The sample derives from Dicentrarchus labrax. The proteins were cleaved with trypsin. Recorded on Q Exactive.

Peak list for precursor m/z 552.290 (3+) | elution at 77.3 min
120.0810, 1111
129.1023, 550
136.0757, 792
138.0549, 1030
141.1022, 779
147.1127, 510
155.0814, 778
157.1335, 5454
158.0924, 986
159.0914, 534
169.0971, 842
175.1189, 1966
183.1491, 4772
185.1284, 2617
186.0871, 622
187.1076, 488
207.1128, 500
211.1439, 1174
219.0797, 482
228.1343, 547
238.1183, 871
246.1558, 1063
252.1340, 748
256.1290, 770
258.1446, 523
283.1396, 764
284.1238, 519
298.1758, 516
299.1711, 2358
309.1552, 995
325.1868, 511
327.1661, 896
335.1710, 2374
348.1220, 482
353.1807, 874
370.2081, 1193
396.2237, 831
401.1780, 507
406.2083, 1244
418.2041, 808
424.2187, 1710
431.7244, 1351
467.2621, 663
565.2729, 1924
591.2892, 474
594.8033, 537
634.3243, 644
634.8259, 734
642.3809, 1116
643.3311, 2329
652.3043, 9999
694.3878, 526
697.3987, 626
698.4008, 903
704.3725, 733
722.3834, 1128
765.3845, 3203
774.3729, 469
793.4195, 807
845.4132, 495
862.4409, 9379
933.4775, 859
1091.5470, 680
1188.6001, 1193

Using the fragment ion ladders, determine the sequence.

Precursor m/z 552.290 at 3+ works out to 1653.848 Da neutral mass.

The y series is read from the C-terminus and starts from water plus a proton (19.018):
y1 175.1189: +156.1011 = R
y3 418.2041: +243.0852 = a gap that could be D + Q, or E + N, or G + W
y4 565.2729: +147.0688 = F
y5 652.3043: +87.0314 = S
y6 765.3845: +113.0802 = L/I
y7 862.4409: +97.0564 = P
y8 933.4775: +71.0366 = A
y10 1091.5470: +158.0695 = a gap that could be A + S, or G + T
y11 1188.6001: +97.0531 = P
Last y ion to whole peptide (MH+): 466.26 = a stretch that the mass alone does not identify

The b series goes from the N-terminus, and its starting value is a proton (1.007):
b2 185.1284: +184.1211 = a gap that could be A + L/I
b3 299.1711: +114.0427 = N
b4 370.2081: +71.0370 = A
b5 467.2621: +97.0540 = P
b ion 722.3834: +255.1213 = a stretch that the mass alone does not identify
b ion 793.4195: +71.0361 = A

Result: [184.1211]NAPP[158.0695]APLSF[243.0852]R, incomplete where a mass is shown. L stands for leucine or isoleucine, which have the same mass.

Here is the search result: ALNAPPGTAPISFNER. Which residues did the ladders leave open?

The gap of 184.1211 is AL, calculated 184.121.
The gap of 158.0695 is GT, calculated 158.069.
The gap of 243.0852 is NE, calculated 243.086.
The whole peptide comes to 1653.847 Da, against 1653.848 measured.

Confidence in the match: 0.99
Peak identities:
* 120.0810 = immonium F
* 141.1022 = int AP-28
* 155.0814 = int PG
* 157.1335 = a(2)
* 158.0924 = y(1)-17
* 169.0971 = int AP
* 175.1189 = y(1)
* 183.1491 = int PI-28
* 185.1284 = b(2)
* 186.0871 = int NA
* 211.1439 = int PI
* 228.1343 = int LN
* 238.1183 = int PGT-18
* 252.1340 = int PPG
* 256.1290 = int PGT
* 283.1396 = y(4)^2+
* 298.1758 = int PIS
* 299.1711 = b(3)
* 327.1661 = int PGTA
* 353.1807 = b(4)-17
* 370.2081 = b(4)
* 396.2237 = int LNAP
* 401.1780 = y(3)-17
* 418.2041 = y(3)
* 424.2187 = int PPGTA
* 431.7244 = y(7)^2+
* 467.2621 = b(5)
* 565.2729 = y(4)
* 594.8033 = y(11)^2+
* 634.3243 = y(12)-18^2+
* 634.8259 = y(12)-18^2+ isotope
* 643.3311 = y(12)^2+
* 652.3043 = y(5)
* 694.3878 = a(8)
* 704.3725 = b(8)-18
* 722.3834 = b(8)
* 765.3845 = y(6)
* 793.4195 = b(9)
* 845.4132 = y(7)-17
* 862.4409 = y(7)
* 933.4775 = y(8)
* 1091.5470 = y(10)
* 1188.6001 = y(11)